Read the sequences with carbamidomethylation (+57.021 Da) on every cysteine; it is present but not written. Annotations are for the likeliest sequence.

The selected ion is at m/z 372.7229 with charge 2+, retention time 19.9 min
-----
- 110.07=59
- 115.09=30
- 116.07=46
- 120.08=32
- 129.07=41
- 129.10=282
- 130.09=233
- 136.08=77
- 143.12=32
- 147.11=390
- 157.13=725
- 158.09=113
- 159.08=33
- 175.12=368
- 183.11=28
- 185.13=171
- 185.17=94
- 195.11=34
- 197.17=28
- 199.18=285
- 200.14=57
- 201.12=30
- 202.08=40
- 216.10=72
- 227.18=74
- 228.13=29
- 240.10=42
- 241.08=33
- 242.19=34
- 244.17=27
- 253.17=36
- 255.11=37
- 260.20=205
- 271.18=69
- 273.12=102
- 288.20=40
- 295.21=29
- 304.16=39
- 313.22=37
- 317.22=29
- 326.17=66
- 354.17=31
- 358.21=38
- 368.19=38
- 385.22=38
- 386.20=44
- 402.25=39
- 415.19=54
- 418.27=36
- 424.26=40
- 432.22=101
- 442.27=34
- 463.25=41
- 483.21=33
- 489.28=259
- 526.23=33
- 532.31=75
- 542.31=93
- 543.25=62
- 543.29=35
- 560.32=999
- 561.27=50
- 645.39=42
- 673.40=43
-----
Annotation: 175.12 = y1 +R | 288.20 = y2 +L | 402.25 = y3 +N | 489.28 = y4 +S | 560.32 = y5 +A | 673.40 = y6 +L | 185.13 = b2 +AL | 158.09 = y1-NH3 | 271.18 = y2-NH3 | 385.22 = y3-NH3 | 542.31 = y5-H2O | 543.29 = y5-NH3 | 157.13 = a2 | 159.08 = int AS | 200.14 = int NL-CO | 202.08 = int SN | 228.13 = int NL | 255.11 = int ASN-H2O | 273.12 = int ASN | 386.20 = int LASN
Possible peptides:
* ALASNLR (confidence 99%)
PTMs: none
Elemental formula: C31H57N11O10
Calculated mass: 743.4290 Da
Mass error: +3.0 ppm
Explained intensity: 51%
Bonds covered: 6 of 6
Protein: Aldehyde dehydrogenase, dimeric NADP-preferring (Aldh3a1, P47739)
Location: 47-53
Observed mass: 743.431 Da
Residues the ladder does not order: none

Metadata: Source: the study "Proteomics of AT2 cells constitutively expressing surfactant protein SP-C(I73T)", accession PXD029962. Derived from Mus musculus. Sample details: strain: C57BL/6J; material: isolated lung alveolar type 2 cells; genotype: wild type (WT/CreERT). Digestion: trypsin. For these measurements the instrument was Q Exactive HF and fragmentation was done by HCD.